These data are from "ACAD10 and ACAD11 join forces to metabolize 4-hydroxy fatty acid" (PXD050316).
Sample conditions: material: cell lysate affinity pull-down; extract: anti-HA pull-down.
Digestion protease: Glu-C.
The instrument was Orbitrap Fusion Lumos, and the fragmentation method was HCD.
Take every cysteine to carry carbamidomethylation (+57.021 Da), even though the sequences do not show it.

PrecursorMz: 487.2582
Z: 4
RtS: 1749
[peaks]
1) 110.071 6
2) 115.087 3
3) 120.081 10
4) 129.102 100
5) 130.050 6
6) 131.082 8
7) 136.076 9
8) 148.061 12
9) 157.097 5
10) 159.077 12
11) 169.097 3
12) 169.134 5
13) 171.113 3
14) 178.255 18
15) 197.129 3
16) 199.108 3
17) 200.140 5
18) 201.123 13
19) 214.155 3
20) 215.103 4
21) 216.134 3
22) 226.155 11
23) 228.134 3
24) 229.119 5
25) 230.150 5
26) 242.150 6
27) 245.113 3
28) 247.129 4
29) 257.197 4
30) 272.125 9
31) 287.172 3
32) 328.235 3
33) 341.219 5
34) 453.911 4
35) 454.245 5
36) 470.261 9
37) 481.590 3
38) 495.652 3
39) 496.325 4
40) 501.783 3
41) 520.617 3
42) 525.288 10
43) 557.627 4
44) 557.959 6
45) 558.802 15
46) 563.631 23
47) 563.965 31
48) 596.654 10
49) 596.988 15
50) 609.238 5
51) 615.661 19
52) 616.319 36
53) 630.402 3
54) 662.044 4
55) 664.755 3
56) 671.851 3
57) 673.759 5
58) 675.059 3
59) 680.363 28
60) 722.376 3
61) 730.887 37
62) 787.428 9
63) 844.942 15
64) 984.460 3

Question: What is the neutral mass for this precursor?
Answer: Computed: 1945.004 Da. Method: (m/z − 1.00728) × 4.

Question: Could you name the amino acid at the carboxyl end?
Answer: It is glutamate (E).

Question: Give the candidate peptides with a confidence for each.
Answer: TGVDLTKDNMALQRVRE
Match probability: 99%

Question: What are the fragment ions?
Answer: y1 (148.06), y8²⁺ (501.78), y9²⁺ (558.80), y10²⁺ (616.32), y11²⁺ (680.36), y11³⁺ (453.91), y12²⁺ (730.89), y13²⁺ (787.43), y13³⁺ (525.29), y14²⁺ (844.94), y14³⁺ (563.63), y15³⁺ (596.65), y16³⁺ (615.66), b2 (159.08), y1-H2O (130.05), y11-NH3²⁺ (671.85), y12-NH3²⁺ (722.38), a2 (131.08), a3 (230.15), int(GV-CO) (129.10), int(GV) (157.10), int(DL-CO) (201.12), int(LQ-CO) (214.16), int(VD) (215.10), int(DL) (229.12), int(LQ) (242.15), int(GVD) (272.13), y11³⁺+i (454.25), y14³⁺+i (563.97), y15³⁺+i (596.99)